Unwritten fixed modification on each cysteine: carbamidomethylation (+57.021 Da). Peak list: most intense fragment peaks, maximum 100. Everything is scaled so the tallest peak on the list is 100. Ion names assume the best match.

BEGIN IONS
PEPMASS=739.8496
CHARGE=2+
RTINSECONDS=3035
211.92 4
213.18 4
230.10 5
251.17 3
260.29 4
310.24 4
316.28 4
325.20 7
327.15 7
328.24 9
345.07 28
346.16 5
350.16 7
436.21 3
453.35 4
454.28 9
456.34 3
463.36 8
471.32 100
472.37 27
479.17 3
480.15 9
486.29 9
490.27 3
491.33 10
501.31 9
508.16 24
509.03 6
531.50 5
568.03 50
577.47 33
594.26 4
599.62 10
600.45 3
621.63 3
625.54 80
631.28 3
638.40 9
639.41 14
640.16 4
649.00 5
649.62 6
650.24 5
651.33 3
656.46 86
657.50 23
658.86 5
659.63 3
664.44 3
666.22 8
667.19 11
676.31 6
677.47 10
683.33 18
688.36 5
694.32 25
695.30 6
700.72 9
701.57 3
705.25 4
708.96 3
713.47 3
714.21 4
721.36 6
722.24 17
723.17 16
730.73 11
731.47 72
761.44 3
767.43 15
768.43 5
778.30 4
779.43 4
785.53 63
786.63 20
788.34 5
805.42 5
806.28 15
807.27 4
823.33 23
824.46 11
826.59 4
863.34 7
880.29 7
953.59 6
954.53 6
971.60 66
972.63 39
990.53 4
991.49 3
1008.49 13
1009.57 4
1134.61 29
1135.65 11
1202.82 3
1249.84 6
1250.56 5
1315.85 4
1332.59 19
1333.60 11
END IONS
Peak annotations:
- b2-NH3, 213.18
- b2, 230.10
- y2, 260.29
- b3-H2O, 327.15
- b3, 345.07
- y4-H2O, 453.35
- y4-NH3, 454.28
- y4, 471.32
- y4 iso1, 472.37
- a4, 480.15
- y8^2+, 486.29
- b4-H2O, 490.27
- b4-NH3, 491.33
- b4, 508.16
- b4 iso1, 509.03
- y9^2+, 568.03
- y5, 599.62
- y5 iso1, 600.45
- y10^2+, 625.54
- y6-H2O, 638.40
- y6-NH3, 639.41
- y6, 656.46
- y6 iso1, 657.50
- a5, 666.22
- b5-H2O, 676.31
- b5, 694.32
- b5 iso1, 695.30
- p-H2O^2+, 730.73
- y7-H2O, 767.43
- y7, 785.53
- y7 iso1, 786.63
- b6-NH3, 806.28
- b6-NH3 iso1, 807.27
- b6, 823.33
- b6 iso1, 824.46
- b7-NH3, 863.34
- b7, 880.29
- y8-H2O, 953.59
- y8-NH3, 954.53
- y8, 971.60
- y8 iso1, 972.63
- b8-H2O, 990.53
- b8, 1008.49
- b8 iso1, 1009.57
- y9, 1134.61
- y9 iso1, 1135.65
- b11, 1332.59
- b11 iso1, 1333.60
Peptide call: NDDYWEGKPNLK
Chance of being right: 0.99
Modified residues: none
Calculated mass: 1477.6838 Da
Intensity explained: 71%
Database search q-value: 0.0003
Organism: Thermaerobacillus caldiproteolyticus
Precursor neutral mass: 1477.685 Da

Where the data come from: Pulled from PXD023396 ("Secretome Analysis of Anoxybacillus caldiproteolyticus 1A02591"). Source species: Thermaerobacillus caldiproteolyticus. Experimental condition: strain: 1A02591; material: culture supernatant (secretome); medium: casein medium (0.3% casein, 0.2% yeast extract, artificial seawater, pH 7.5); time: 12 h growth at 55°C; extract: TCA/acetone precipitated proteins, trypsin digest; genome: JAEILW000000000. Digestion of the proteins employed trypsin. Spectra from LTQ Orbitrap Elite, fragmentation method CID. Fragments were measured at unit resolution, so match them within 0.5 m/z.